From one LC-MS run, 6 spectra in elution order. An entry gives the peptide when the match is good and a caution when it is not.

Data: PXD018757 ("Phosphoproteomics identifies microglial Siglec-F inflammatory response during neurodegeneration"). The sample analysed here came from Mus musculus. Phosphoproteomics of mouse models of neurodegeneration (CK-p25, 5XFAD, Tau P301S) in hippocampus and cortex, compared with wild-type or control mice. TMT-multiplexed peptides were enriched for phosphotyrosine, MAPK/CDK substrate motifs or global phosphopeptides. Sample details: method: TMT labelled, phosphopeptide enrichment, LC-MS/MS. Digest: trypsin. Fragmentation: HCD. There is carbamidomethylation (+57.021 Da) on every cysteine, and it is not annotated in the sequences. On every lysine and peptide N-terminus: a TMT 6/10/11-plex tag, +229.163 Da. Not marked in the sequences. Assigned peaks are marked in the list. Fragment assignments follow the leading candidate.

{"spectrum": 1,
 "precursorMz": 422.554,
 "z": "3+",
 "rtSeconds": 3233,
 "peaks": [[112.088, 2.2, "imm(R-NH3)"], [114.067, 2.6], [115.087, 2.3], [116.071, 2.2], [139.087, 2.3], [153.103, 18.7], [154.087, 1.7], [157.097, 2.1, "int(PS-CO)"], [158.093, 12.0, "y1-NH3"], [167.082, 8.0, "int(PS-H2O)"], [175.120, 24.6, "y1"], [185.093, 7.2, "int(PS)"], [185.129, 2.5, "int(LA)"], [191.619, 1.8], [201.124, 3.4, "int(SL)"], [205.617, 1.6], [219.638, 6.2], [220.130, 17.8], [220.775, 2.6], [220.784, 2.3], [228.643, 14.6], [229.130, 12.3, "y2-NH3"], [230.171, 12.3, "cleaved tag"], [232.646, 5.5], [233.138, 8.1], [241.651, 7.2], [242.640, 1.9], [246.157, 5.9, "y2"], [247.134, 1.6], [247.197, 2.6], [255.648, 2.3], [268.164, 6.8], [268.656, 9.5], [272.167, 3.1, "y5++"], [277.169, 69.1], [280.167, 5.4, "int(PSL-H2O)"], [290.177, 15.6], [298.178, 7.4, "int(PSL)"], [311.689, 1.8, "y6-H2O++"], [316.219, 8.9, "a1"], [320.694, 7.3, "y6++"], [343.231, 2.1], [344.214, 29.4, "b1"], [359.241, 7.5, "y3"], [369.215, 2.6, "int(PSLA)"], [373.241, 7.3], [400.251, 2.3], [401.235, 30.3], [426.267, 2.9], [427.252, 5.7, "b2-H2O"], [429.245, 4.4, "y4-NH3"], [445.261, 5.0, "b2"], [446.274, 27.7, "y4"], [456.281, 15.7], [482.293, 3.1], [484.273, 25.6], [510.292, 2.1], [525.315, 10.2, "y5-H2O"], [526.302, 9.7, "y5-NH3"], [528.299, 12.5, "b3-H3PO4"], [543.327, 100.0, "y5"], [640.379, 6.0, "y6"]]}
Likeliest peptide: NTT[+79.9663]PPSLAR
Chance of being right: 0.98
Alternatives: none
Modified residues: phosphorylation on T3
Matched intensity: 54%
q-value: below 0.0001

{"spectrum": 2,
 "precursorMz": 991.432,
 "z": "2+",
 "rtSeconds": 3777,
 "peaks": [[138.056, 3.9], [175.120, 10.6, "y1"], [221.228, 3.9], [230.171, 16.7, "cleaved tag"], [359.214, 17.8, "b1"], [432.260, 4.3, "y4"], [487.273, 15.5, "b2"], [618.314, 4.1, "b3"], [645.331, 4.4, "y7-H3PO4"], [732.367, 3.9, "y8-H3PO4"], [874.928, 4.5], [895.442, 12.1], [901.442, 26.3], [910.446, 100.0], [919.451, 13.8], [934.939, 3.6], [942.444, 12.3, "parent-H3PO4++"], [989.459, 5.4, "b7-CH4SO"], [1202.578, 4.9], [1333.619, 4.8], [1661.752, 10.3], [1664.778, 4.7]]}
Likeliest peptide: EQMM[+15.9949]NSSVSSGS[+79.9663]GSLR
Chance of being right: 0.40
Alternatives: EQMM[+15.9949]NSSVSS[+79.9663]GSGSLR (prob. 0.35); EQMM[+15.9949]NSSVS[+79.9663]SGSGSLR (prob. 0.05)
Same sequence; the site is what is uncertain.

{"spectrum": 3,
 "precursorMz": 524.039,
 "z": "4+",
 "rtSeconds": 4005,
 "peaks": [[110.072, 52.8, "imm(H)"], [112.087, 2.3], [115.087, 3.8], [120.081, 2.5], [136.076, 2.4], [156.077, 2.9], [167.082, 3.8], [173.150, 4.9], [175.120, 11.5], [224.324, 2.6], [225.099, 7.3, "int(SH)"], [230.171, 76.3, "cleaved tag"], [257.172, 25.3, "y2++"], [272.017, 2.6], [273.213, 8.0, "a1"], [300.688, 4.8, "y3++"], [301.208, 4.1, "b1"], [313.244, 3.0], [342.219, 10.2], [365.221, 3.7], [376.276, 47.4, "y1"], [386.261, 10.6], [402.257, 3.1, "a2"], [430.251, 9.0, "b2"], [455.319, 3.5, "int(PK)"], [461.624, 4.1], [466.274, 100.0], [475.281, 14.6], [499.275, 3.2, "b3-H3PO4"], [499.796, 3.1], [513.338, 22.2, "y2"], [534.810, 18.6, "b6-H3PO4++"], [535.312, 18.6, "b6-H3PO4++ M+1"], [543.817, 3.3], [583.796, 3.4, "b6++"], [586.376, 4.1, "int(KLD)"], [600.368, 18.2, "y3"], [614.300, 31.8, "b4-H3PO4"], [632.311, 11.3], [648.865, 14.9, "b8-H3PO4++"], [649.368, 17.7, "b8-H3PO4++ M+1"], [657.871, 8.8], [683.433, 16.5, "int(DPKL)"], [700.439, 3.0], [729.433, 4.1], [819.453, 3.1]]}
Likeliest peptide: AES[+79.9663]DPKLDVSHK
Chance of being right: 0.99
Alternatives: none
Modified residues: phosphorylation on S3
Matched intensity: 65%

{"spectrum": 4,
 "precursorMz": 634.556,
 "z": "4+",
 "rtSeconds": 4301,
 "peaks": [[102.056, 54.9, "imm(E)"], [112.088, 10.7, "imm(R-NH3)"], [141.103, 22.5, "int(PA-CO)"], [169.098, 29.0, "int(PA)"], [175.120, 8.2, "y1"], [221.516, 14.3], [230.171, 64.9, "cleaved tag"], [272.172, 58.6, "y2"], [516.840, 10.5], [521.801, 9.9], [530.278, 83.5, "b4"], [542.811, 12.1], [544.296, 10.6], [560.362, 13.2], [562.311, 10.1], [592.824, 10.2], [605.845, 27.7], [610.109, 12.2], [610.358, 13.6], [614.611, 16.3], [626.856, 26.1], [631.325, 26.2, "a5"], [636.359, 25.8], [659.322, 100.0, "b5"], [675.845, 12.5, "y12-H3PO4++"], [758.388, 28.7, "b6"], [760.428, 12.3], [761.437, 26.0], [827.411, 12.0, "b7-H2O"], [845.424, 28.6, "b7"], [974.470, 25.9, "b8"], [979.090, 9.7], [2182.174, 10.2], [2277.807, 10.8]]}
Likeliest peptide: GAGDEVSELPAPARS[+79.9663]PPRS[+79.9663]PR
Chance of being right: 0.90
Alternatives: none
Modified residues: phosphorylation on S15 and phosphorylation on S19
Matched intensity: 67%
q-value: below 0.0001

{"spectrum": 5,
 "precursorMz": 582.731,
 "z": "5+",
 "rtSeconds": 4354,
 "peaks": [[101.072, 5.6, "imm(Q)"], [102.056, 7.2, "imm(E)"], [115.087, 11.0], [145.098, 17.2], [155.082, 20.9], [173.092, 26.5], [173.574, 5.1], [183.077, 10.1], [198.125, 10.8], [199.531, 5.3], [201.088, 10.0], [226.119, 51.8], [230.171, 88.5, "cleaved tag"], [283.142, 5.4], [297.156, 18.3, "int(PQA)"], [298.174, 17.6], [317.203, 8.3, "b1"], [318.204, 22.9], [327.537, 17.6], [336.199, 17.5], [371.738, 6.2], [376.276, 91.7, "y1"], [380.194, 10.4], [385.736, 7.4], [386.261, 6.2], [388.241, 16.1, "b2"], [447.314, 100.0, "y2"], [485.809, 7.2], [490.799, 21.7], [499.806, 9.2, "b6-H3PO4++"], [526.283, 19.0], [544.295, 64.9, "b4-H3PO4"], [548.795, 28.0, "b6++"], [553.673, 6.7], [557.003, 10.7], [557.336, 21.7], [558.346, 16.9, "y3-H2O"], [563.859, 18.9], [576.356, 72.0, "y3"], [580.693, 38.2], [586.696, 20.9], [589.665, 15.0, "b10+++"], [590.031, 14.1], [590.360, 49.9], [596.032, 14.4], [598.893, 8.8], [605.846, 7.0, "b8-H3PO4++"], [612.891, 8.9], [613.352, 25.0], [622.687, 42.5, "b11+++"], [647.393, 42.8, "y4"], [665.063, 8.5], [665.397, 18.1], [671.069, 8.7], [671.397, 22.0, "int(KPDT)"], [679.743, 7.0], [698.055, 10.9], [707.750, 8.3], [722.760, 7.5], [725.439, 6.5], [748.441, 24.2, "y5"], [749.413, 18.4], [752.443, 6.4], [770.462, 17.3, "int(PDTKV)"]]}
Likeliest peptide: SASS[+79.9663]PKPDTKVPQATAEAK
Chance of being right: 0.70
Alternatives: SAS[+79.9663]SPKPDTKVPQATAEAK (prob. 0.25)
Same sequence; the site is what is uncertain.

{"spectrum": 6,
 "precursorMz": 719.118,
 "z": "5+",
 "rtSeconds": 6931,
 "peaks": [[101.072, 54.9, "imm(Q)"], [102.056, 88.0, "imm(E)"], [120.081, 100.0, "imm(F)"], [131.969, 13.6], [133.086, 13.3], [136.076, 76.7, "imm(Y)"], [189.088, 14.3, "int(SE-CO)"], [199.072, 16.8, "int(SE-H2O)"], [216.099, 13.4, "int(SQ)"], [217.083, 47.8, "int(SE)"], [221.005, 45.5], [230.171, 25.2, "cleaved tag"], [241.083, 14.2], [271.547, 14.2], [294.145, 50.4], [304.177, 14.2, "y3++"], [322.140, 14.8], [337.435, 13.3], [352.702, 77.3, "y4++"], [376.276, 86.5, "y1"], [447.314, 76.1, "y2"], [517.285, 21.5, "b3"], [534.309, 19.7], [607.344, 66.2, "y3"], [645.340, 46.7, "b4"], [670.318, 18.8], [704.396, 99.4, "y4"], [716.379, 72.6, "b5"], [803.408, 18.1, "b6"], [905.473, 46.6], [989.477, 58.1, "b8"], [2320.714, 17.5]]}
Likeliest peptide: EGTQASEGYFSQSQEEEFAQS[+79.9663]EEPCAK
Chance of being right: 0.25
Alternatives: EGTQASEGYFS[+79.9663]QSQEEEFAQSEEPCAK (prob. 0.25); EGTQASEGYFSQS[+79.9663]QEEEFAQSEEPCAK (prob. 0.20); EGTQASEGY[+79.9663]FSQSQEEEFAQSEEPCAK (prob. 0.15)
Same sequence; the site is what is uncertain.